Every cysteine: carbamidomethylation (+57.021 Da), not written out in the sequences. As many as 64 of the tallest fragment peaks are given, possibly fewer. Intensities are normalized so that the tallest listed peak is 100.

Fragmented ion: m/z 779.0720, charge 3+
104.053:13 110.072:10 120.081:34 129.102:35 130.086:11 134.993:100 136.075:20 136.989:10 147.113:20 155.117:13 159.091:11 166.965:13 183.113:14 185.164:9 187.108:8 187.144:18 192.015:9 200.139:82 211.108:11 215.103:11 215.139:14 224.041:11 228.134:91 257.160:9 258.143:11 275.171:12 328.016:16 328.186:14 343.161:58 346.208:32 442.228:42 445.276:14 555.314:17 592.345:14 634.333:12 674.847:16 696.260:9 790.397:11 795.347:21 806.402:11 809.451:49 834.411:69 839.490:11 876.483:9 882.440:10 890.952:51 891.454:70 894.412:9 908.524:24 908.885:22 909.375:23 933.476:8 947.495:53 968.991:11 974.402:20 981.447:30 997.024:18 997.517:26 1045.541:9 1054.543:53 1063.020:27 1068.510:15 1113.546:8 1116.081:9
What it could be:
  NLDVILGFDGSRDQNVFVAQK (99%)
Chemical formula: C103H163N29O33
Matched intensity: 58%
Protein match: Collagen alpha-3(VI) chain (COL6A3, P12111)
Protein's organism: Homo sapiens
Observed mass: 2334.194 Da
Marked peaks:
147.11: y1 +K
275.17: y2 +Q
346.21: y3 +A
445.28: y4 +V
592.35: y5 +F
674.85: y12++
834.41: y15++ +GFD
890.95: y16++ +L
947.50: y17++ +I
997.02: y18++ +V
1054.54: y19++ +D
228.13: b2 +NL
343.16: b3 +D
442.23: b4 +V
555.31: b5 +I
129.10: y1-H2O
130.09: y1-NH3
257.16: y2-H2O
258.14: y2-NH3
882.44: y16-NH3++
1045.54: y19-H2O++
211.11: b2-NH3
200.14: a2
187.11: internal DV-CO
215.10: internal DV
328.19: internal LDV
120.08: immonium F
891.45: y16++ 13C

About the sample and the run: Species: Homo sapiens. The sample: run type: fraction series; material: ureter tissue; clinical group: healthy; extract: whole tissue protein extract, OFFGel isoelectric focusing prefractionation, tryptic digest; method: Q Exactive, 120 min reversed-phase gradient, DDA; fraction: OFFGel fraction 8. Frag. method: HCD.